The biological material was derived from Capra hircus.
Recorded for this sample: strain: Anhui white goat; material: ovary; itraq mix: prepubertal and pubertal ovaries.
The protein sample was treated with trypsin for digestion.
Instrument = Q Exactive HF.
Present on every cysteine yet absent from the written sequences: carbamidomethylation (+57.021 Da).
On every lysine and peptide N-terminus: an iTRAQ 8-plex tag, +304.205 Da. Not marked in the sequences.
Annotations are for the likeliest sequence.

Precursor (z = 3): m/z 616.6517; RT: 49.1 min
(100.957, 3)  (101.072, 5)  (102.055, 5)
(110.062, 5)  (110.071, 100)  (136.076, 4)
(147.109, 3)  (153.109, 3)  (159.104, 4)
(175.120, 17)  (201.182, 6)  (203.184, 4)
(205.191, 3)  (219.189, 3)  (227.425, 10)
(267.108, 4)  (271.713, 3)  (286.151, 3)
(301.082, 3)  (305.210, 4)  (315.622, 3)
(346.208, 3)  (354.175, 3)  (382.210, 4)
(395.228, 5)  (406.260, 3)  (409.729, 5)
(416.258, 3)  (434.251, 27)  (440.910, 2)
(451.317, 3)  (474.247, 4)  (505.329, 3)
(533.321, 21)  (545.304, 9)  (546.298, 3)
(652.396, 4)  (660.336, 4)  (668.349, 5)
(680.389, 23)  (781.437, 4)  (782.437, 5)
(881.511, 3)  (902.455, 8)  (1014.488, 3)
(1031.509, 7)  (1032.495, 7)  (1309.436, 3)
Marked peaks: 175.120 [y(1)+], 416.258 [y(3)+], 545.304 [y(4)+], 660.336 [y(5)+], 902.455 [y(7)+], 1031.509 [y(8)+], 434.251 [b(1)+], 533.321 [b(2)+], 680.389 [b(3)+], 286.151 [y(2)-NH3+], 1014.488 [y(8)-NH3+], 406.260 [a(1)+], 505.329 [a(2)+], 652.396 [a(3)+], 267.108 [int(HE)], 101.072 [Imm-Q], 102.055 [Imm-E], 110.071 [Imm-H], 305.210 [cleaved tag]
What it could be: {"EVFHELEDELQR": 0.99}
PTMs: only the fixed ones; Molecular formula: C74[13C]7H126N21[15N]O27; Monoisotopic mass: 1846.9368 Da; Error: -1.9 ppm; Intensity explained: 69%; Backbone bonds with an ion: 9 of 11; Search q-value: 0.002